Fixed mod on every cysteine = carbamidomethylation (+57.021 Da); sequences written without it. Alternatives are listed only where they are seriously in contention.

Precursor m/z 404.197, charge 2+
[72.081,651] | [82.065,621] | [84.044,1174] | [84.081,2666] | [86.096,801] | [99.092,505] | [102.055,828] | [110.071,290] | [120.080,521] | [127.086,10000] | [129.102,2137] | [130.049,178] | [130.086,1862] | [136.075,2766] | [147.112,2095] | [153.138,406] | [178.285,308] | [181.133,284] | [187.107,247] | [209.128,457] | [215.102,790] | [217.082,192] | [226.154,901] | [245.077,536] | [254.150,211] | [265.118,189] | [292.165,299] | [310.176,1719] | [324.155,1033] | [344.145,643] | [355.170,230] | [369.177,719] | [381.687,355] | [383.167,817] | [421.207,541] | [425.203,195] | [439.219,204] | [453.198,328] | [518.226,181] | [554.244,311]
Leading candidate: EPPSSYK
P(correct): 0.80
Neutral mass: 806.379 Da
Labelled peaks:
147.112 y1
310.176 y2
324.155 b3
129.102 y1-H2O
130.086 y1-NH3
292.165 y2-H2O
102.055 a1
369.177 int(PPSS)
84.044 imm E-H2O
84.081 imm K-NH3
136.075 imm Y

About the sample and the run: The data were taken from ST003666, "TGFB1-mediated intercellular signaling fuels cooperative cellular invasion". The sample originates from Homo sapiens. Experimental condition: material: conditioned medium; strain: leader subpopulation. Proteins were subjected to digestion with trypsin. Setup: Thermo Orbitrap Fusion Lumos Tribrid, HCD.